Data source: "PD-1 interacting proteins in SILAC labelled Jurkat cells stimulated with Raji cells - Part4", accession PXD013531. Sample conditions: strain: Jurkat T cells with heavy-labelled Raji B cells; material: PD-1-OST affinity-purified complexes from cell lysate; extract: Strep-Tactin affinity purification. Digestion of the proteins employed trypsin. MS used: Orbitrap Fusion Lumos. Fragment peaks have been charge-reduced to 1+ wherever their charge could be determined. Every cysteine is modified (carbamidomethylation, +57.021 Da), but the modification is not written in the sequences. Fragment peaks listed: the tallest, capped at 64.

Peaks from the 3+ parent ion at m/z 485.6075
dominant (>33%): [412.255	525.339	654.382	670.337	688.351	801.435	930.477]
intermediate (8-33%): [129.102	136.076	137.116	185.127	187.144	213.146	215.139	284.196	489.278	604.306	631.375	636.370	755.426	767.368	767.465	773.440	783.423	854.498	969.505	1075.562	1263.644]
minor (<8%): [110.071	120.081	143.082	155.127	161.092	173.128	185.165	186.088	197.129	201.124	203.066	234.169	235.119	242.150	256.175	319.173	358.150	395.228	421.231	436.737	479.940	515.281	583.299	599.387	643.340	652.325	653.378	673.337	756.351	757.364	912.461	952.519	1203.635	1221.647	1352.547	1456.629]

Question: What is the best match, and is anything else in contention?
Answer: K(+8)PHTESLELQVR(+10)
How sure: firm, 99%

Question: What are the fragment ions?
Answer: {"imm. H": 110.07, "int. SL-CO": 173.13, "y1": 185.13, "int. SL": 201.12, "b2": 234.17, "int. PH": 235.12, "int. LQ": 242.15, "y2": 284.20, "y3-NH3": 395.23, "y3": 412.26, "y4": 525.34, "y5-H2O": 636.37, "y5": 654.38, "b6-H2O": 670.34, "b6": 688.35, "y6": 767.47, "a7": 773.44, "b7-H2O": 783.42, "b7": 801.44, "y7": 854.50, "b8-H2O": 912.46, "b8": 930.48, "y10-H2O": 1203.64, "y10": 1221.65}